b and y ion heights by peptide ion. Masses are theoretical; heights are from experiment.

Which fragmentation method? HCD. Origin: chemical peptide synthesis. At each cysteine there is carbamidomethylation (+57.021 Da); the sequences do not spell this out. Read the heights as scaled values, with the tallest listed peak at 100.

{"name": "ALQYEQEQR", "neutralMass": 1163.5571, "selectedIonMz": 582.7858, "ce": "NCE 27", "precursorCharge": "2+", "ms2": [[175.119,8,"y1"],[185.128,33,"b2"],[303.178,14,"y2"],[313.187,33,"b3"],[345.164,2,"y5^2+"],[432.220,15,"y3"],[476.250,5,"b4"],[490.725,31,"y7^2+"],[547.267,7,"y8^2+"],[560.279,28,"y4"],[605.293,3,"b5"],[689.321,39,"y5"],[852.385,100,"y6"],[862.394,1,"b7"],[980.443,41,"y7"]]}

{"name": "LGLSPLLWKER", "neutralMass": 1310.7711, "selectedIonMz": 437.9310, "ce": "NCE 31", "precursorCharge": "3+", "ms2": [[171.113,36,"b2"],[175.119,14,"y1"],[284.197,1,"b3"],[304.162,9,"y2"],[309.672,2,"y4^2+"],[366.214,6,"y5^2+"],[371.229,2,"b4"],[422.756,11,"y6^2+"],[432.257,26,"y3"],[468.282,4,"b5"],[471.282,100,"y7^2+"],[514.798,54,"y8^2+"],[571.340,4,"y9^2+"],[581.366,2,"b6"],[599.851,17,"y10^2+"],[618.336,75,"y4"],[731.420,76,"y5"],[844.504,30,"y6"],[941.557,58,"y7"],[1028.589,17,"y8"]]}

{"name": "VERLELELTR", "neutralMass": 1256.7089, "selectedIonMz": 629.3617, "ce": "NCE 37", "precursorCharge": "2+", "ms2": [[175.119,85,"y1"],[229.118,24,"b2"],[276.167,12,"y2"],[370.719,1,"b6^2+"],[385.219,27,"b3"],[389.251,44,"y3"],[435.240,4,"b7^2+"],[498.303,5,"b4"],[515.306,66,"y8^2+"],[518.293,16,"y4"],[542.306,3,"b9^2+"],[579.828,10,"y9^2+"],[627.346,39,"b5"],[631.377,49,"y5"],[740.430,21,"b6"],[760.420,45,"y6"],[869.473,100,"b7"],[873.504,67,"y7"],[982.557,24,"b8"],[1083.604,11,"b9"]]}

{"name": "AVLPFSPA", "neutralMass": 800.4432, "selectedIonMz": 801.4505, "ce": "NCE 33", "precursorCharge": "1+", "ms2": [[171.113,26,"b2"],[187.108,93,"y2"],[274.140,100,"y3"],[284.197,19,"b3"],[381.250,7,"b4"],[421.208,3,"y4"],[518.261,90,"y5"],[615.350,14,"b6"],[631.345,24,"y6"]]}

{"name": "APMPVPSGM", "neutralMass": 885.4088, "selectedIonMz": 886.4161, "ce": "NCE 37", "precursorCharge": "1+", "ms2": [[150.058,9,"y1"],[169.097,36,"b2"],[207.080,6,"y2"],[294.112,20,"y3"],[300.138,14,"b3"],[391.165,100,"y4"],[397.190,22,"b4"],[490.233,3,"y5"],[496.259,6,"b5"],[587.286,4,"y6"]]}